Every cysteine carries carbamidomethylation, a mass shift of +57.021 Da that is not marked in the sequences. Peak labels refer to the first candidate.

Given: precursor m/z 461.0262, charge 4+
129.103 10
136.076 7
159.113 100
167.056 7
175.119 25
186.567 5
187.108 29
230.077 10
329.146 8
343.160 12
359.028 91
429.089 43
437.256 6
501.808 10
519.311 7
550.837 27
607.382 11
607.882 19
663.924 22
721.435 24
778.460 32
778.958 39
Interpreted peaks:
159.113  a2
175.119  y1
187.108  b2
230.077  ND internal
329.146  VND internal
343.160  NDL internal
437.256  y8++
519.311  y14+++
550.837  y10++
607.382  y11++
663.924  y12++
721.435  y13++
778.460  y14++
778.958  y14++ M+1
Proposed sequence: VSVNDLIVKAVAMAVRR
Match probability: 99%
PTMs: none
Share of listed intensity explained: 65%
Bonds covered: 8 of 16
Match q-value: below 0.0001
From protein: Acetyltransferase component of pyruvate dehydrogenase complex (pdhC, Q1D8Y6)
Residues: 356-372
Neutral mass: 1840.076 Da
Order not shown by the fragments: V1-S2, V8-K9, A10-R16

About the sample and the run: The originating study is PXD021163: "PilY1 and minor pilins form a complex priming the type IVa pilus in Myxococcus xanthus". In terms of species, the sample is from Myxococcus xanthus DK 1622. Sample conditions: strain: DK1622 derivative. Digestion protease: trypsin. Instrument for these spectra: Q Exactive.